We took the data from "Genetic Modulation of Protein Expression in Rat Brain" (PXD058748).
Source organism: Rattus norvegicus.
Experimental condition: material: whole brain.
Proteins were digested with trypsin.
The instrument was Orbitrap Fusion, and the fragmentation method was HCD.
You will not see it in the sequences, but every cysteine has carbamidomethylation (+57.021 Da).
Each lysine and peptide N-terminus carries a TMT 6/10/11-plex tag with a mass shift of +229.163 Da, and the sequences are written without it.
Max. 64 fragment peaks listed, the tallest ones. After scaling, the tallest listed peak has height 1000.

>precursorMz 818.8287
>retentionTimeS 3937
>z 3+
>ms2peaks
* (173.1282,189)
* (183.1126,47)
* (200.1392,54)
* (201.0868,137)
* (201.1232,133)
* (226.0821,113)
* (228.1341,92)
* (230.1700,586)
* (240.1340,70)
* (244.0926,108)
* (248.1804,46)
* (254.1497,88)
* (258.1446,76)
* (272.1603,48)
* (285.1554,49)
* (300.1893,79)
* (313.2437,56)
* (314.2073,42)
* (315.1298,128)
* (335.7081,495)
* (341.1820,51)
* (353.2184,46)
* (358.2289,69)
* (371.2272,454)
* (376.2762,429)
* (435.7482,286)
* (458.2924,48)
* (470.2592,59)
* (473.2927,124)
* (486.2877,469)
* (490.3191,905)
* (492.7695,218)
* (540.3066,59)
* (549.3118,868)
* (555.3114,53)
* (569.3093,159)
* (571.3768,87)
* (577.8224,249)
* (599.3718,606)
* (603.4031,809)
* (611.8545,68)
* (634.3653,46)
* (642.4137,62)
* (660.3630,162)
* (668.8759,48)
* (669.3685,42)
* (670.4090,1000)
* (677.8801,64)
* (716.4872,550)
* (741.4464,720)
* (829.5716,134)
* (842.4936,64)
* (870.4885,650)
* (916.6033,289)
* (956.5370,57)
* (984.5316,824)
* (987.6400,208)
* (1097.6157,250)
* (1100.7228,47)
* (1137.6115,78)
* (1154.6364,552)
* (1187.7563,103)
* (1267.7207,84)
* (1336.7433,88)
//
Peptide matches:
1. GAQLAAENLGISLASLLLNK: almost certain, 99%
Mods: only the fixed ones
Formula: C104[13C]8H194N26[15N]2O32
Explained intensity: 79%
Bond coverage: 18 of 19
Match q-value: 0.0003
Protein's organism: Rattus norvegicus
Measured neutral mass: 2453.464 Da
Stretches of unproven order: G1-A2
Peak assignments: {"internal-IS-CO": 173.1282, "internal-IS-H2O": 183.1126, "internal-NL-CO": 200.1392, "internal-AE": 201.0868, "internal-IS": 201.1232, "internal-EN-H2O": 226.0821, "internal-NL": 228.1341, "intact tag": 230.1700, "internal-GIS-H2O": 240.1340, "internal-EN": 244.0926, "internal-SLA-H2O": 254.1497, "internal-GIS": 258.1446, "internal-SLA": 272.1603, "internal-NLG": 285.1554, "internal-ISL": 314.2073, "internal-AEN": 315.1298, "b2": 358.2289, "internal-LGIS": 371.2272, "y1": 376.2762, "a3": 458.2924, "y2-NH3": 473.2927, "b3": 486.2877, "y2": 490.3191, "a4": 571.3768, "b4": 599.3718, "y3": 603.4031, "y10-NH3++": 642.4137, "b5": 670.4090, "y4": 716.4872, "b6": 741.4464, "y5": 829.5716, "a7": 842.4936, "b7": 870.4885, "y6": 916.6033, "a8": 956.5370, "b8": 984.5316, "y7": 987.6400, "b9": 1097.6157, "y8": 1100.7228, "b10-NH3": 1137.6115, "b10": 1154.6364, "y9": 1187.7563, "b11": 1267.7207, "b12-H2O": 1336.7433}